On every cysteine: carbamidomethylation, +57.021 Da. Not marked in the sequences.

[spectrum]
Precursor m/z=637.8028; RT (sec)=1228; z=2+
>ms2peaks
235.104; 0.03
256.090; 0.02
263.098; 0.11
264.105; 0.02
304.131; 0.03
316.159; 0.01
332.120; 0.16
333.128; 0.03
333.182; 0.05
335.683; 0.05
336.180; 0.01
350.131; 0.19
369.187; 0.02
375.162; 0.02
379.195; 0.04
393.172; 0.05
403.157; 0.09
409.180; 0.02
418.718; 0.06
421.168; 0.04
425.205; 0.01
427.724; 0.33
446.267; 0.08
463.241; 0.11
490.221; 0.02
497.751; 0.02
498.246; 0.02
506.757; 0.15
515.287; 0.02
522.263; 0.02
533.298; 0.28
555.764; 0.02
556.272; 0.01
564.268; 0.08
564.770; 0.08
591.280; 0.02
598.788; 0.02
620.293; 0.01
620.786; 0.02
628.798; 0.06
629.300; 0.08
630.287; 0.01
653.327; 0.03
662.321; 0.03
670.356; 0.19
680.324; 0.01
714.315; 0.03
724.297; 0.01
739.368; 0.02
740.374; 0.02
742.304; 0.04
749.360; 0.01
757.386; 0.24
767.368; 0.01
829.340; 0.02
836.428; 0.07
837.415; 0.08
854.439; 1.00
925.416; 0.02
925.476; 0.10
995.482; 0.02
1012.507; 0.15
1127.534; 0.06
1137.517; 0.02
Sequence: FDSAPSHSISAR (secure)
Precursor error: -11.0 ppm; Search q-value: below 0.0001; Residues whose order the peaks leave open: S10-R12
Fragment ions: 854.439 y8, 427.724 y8²⁺, 533.298 y5, 757.386 y7, 350.131 b3, 670.356 y6, 332.120 b3-H2O, 506.757 y10²⁺, 1012.507 y10, 263.098 b2, 463.241 y9²⁺, 925.476 y9, 403.157 b4-H2O, 629.300 precursor-H2O²⁺ isotope, 446.267 y4, 564.770 y11²⁺ isotope, 564.268 y11²⁺, 837.415 y8-NH3, 836.428 y8-H2O, 1127.534 y11, 628.798 precursor-H2O²⁺, 418.718 y8-H2O²⁺, 335.683 y6²⁺, 333.182 y3, 393.172 a4, 379.195 y7²⁺, 421.168 b4, 742.304 b7, 235.104 a2, 714.315 a7, 653.327 y6-NH3, 829.340 b8, 409.180 PSHS internal, 515.287 y5-H2O, 522.263 PSHSI internal, 497.751 y10-H2O²⁺, 498.246 y10-NH3²⁺, 995.482 y10-NH3, 316.159 y3-NH3, 724.297 b7-H2O

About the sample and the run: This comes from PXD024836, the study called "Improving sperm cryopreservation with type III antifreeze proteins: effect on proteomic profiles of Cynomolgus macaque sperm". Conditions of this sample: organism: Macaca fascicularis; material: sperm. Proteolytic enzyme: trypsin. MS/MS acquired on timsTOF Pro.